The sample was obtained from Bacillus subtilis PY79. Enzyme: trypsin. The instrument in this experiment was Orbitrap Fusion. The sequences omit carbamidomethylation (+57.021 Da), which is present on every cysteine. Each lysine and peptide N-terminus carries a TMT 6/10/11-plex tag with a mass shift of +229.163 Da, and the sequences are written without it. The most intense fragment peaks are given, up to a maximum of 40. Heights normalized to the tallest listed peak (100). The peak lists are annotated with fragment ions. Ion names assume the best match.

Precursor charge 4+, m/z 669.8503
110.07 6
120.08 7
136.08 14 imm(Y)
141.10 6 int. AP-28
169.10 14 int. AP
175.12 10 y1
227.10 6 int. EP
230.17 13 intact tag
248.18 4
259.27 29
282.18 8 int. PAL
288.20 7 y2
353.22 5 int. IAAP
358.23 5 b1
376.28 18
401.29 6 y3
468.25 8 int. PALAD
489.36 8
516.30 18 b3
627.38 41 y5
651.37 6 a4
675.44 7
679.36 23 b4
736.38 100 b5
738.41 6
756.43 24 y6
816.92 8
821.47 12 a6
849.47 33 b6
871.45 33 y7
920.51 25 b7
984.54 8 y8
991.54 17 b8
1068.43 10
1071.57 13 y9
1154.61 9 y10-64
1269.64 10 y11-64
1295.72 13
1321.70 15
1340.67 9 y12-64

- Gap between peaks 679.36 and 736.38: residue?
  The interval measures 57.02 and matches glycine (G), residue mass 57.02.

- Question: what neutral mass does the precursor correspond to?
  2675.372 Da, which is the difference m/z − 1.00728 multiplied by 4.

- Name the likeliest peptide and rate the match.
  QTGYGIAAPALADM(ox)SLDEPEIIR, 99%